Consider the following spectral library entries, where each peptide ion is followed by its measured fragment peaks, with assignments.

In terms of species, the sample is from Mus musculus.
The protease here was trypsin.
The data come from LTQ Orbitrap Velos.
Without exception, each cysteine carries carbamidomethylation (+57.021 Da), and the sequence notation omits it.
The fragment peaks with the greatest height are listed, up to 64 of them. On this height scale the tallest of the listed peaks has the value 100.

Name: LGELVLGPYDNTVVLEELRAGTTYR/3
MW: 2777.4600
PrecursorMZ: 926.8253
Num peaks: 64
120.08 4
129.10 3
136.08 5 Imm-Y
143.12 2 a2
171.08 2
171.11 6 b2
175.12 4 y1
185.17 4 LV-28 internal
187.07 2 GE internal
213.16 5 LV internal
242.11 3
243.13 4 EL internal
272.16 3 a3
300.16 38 b3
313.19 2
354.20 3
368.22 3
371.23 3
385.25 7 a4
399.22 12 GELV internal
413.24 18 b4
466.30 2
467.29 5
481.30 2
484.31 7 a5
494.30 3 b5-18
512.31 11 b5
526.32 2
580.37 2
625.39 3 b6
700.03 3
704.39 2 y12^2
804.44 2 y14^2
861.47 22 y15^2
868.08 3
918.98 5 y16^2
919.49 3
924.50 2
937.52 2 y8
1000.51 3 y17^2
1040.53 3 y18-17^2
1049.04 44 y18^2
1056.03 3
1062.55 2
1067.00 4
1067.51 15
1071.05 2
1077.55 100 y19^2
1103.03 2
1106.60 2
1120.59 2
1125.58 4 y20-17^2
1131.05 2
1131.53 9
1134.09 73 y20^2
1135.57 4
1181.08 2
1183.62 17 y21^2
1240.16 2 y22^2
1240.66 4 y22^2 iso1
1241.20 2
1291.67 3 y11-17
1379.21 2
1390.72 2
Confidence: confident, 99%

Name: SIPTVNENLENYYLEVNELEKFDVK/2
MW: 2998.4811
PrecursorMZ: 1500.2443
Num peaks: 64
138.05 46
167.71 20
168.07 34
171.11 27
173.13 42 a2
181.10 50
199.11 78
204.09 27
244.09 31
246.18 60 y2
248.69 19
280.17 66 b3-18
361.20 32 y3
365.51 18
367.20 19
381.21 24 b4-18
394.20 19
412.22 49 PTVN internal
462.27 23
503.32 19
508.28 45 y4
541.26 56 PTVNE internal
553.25 23
636.37 51 y5
638.28 36
751.36 25
765.41 28 y6
768.39 38
876.48 35
878.47 25
880.40 24
953.48 22
990.53 22 y8-17
1007.56 19 y8
1073.78 22
1105.49 26
1121.58 54 y9
1175.87 23
1220.65 43 y10
1297.03 31
1302.17 20
1347.08 25
1349.69 56 y11
1373.05 21
1379.53 25
1391.69 29 y23-17^2
1393.20 22
1400.19 52 y23^2
1400.68 100
1450.80 21
1458.44 23
1462.79 55 y12
1463.76 28
1486.15 18
1486.94 20
1491.86 21
1493.71 26
1496.36 24
1513.28 23
1592.79 24
1625.82 39 y13
1627.89 24
1903.93 22
1985.55 18
Confidence: confident, 99%

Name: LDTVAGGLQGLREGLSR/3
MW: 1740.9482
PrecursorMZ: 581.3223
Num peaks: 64
110.07 2
120.08 3
129.07 2 AG internal
129.10 5
130.09 2
136.08 4
147.11 3
155.12 2
157.13 2
169.06 5
173.13 13
175.12 6 y1
183.11 5
186.09 13 QG internal
201.12 11 a2
217.08 2 DT internal
228.13 2 VAG internal
229.12 15 b2
240.13 2
257.12 3
268.13 2
270.14 3
286.14 2
298.14 3
311.17 3
312.16 12 b3-18
330.17 10 b3
368.19 2
383.23 5
387.19 2 DTVA internal
411.22 3 b4-18
414.24 16
432.26 3 y4
501.27 2
508.29 2 y9^2
561.30 2 y5
564.83 2 y10^2
593.34 7 y11^2
604.32 3
618.32 13
621.85 47 y12^2
621.98 2
648.37 1 y13-18^2
648.86 4 y13-17^2
657.37 100 y13^2
660.86 2
671.34 2
706.90 24 y14^2
748.42 2 y15-18^2
748.93 2 y15-18^2 iso1
749.36 14
757.43 29 y15^2
783.92 1
805.94 5 y16-18^2
814.94 15 y16^2
847.44 2
848.44 3
870.48 5 y8-17
905.45 8
931.95 2
933.49 2
976.49 11
998.54 2 y9-17
1296.70 2 y13-17
Confidence: confident, 99%

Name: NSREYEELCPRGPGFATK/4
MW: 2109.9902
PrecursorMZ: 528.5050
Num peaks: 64
102.06 23 Imm-E
110.07 11
114.06 12
120.08 15 Imm-F
129.10 38 y1-18
130.05 8
130.09 24 y1-17
133.04 31 Imm-C(cam)
136.08 65 Imm-Y
147.11 40 y1
171.15 13
175.12 12
199.15 7
230.15 10 y2-18
248.16 40 y2
311.65 19
319.20 12 y3
358.19 7 b3
428.19 9
452.23 13
453.18 10
465.76 100 y9^2
470.20 11 b4-17
485.57 9
487.23 18 b4
517.79 40
526.63 12
536.77 7 y10-18^2
545.78 86 y10^2
565.31 15
580.36 7
591.25 11 b9^2
602.32 55 y11^2
616.24 7
622.30 9 a5
633.26 9 b5-17
637.65 8
650.29 25 b5
657.84 22 y12-18^2
660.31 9
660.66 12
664.32 7
666.33 26 y17^3
666.84 41 y12^2
669.65 13
677.37 9 y7
680.40 9
681.40 21
683.37 13
713.35 15
720.29 7
722.36 10 y13-18^2
722.86 11 y13-17^2
731.36 18 y13^2
762.30 9 b6-17
779.33 24 b6
793.18 7
843.39 11
854.43 14
880.39 8 a7
891.35 12 b7-17
908.37 27 b7
930.52 25 y9
956.49 8
Confidence: confident, 99%

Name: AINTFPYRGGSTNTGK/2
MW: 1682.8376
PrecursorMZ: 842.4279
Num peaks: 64
127.09 16
129.10 19 y1-18
130.09 6 y1-17
143.08 10
147.11 11 y1
155.08 10
157.13 33 a2
171.08 25
185.13 18 b2
186.12 6 y2-18
188.10 13 NT-28 internal
198.09 13 NT-18 internal
204.13 27 y2
216.10 15 NT internal
242.11 5
255.15 13
272.17 8
299.17 22 b3
300.12 10
305.18 22 y3
329.19 8
337.17 6
355.20 7
363.70 6
382.21 23 b4-18
387.68 16
400.22 21 b4
419.23 6 y4
529.28 9 b5-18
553.34 6
569.29 16 y11^2
642.82 9 y12^2
672.34 6
673.33 16
693.34 7 y13^2
710.36 24
721.35 6 y8
726.39 7
741.86 6
750.37 25 y14^2
774.36 23
798.48 5
806.91 6 y15^2
833.42 13 p-18^2
833.92 18 p-17^2
840.38 15
840.50 7
1009.47 7
1040.51 6 y10
1119.56 10 y11-18
1120.54 24 y11-17
1137.57 100 y11
1265.62 5 b12
1267.62 8 y12-17
1268.61 10
1284.64 23 y12
1379.67 13 b13
1385.69 11 y13
1452.74 8
1453.71 7
1480.72 8 b14
1499.73 16 y14
1537.74 7 b15
1555.77 6
Confidence: confident, 99%

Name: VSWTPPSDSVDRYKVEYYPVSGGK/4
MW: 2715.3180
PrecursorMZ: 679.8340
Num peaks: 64
120.08 4
129.10 8 y1-18
130.07 12
147.11 4 y1
159.09 39 Imm-W
159.11 12 a2
171.11 9 TP-28 internal
185.09 4 PS internal
199.11 6 TP internal
201.12 4
204.13 3 y2
242.13 3
246.12 7 SW-28 internal
260.14 6 WT-28 internal
261.16 6 y3
271.11 4
272.66 5 y6^2
274.12 10 SW internal
288.14 6 WT internal
348.19 16 y4
355.18 8 b3-18
375.17 4 SWT internal
397.17 4 PPSD internal
456.22 3 b4-18
474.24 4 b4
544.31 34 y6
557.94 6
558.26 5
561.53 5
561.78 5
567.26 4
573.29 3 b15^3
625.31 5
635.29 3
687.34 3
707.37 6 y7
716.02 17 y19^3
742.37 4
742.70 8
748.37 100 y20^3
768.87 3
769.37 3
773.41 3 y13^2
782.39 4
809.46 9
828.50 4
850.40 10
870.44 8 y8
923.98 6 y16^2
924.48 10 y16^2 iso1
949.46 3
975.56 10
981.48 4 y17^2
999.47 5
1000.49 4
1025.00 9 y18^2
1025.50 13 y18^2 iso1
1064.53 4 y19-18^2
1065.51 5
1073.53 39 y19^2
1122.06 13 y20^2
1131.66 6
1172.58 4 y21^2
1603.73 3
Confidence: confident, 99%